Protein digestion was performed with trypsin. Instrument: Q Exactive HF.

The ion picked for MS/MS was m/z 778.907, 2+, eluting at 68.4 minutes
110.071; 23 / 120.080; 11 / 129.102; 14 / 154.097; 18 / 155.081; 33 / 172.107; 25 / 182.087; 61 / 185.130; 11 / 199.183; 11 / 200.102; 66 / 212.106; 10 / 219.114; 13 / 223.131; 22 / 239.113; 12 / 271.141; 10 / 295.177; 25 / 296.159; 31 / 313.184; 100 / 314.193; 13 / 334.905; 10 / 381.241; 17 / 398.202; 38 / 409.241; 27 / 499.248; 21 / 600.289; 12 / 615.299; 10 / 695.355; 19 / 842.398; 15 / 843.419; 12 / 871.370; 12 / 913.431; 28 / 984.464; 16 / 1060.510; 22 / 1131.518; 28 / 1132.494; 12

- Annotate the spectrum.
  y3 +HIE 398.202, y4 +T 499.248, y5 +T 600.289, y7 +NQ 842.398, y8 +A 913.431, y9 +F 1060.510, y10 +A 1131.518, b2 +QA 200.102, b3 +I 313.184, b3-H2O 295.177, b3-NH3 296.159, b4-NH3 409.241, a2 172.107, int. AI 185.130, int. AF 219.114, int. TH 239.113, imm. H 110.071, imm. F 120.080

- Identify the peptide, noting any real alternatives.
  QAIIAFANQTTHIE [secure]

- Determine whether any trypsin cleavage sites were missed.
  No missed cleavages.

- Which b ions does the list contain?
  b2 and b3.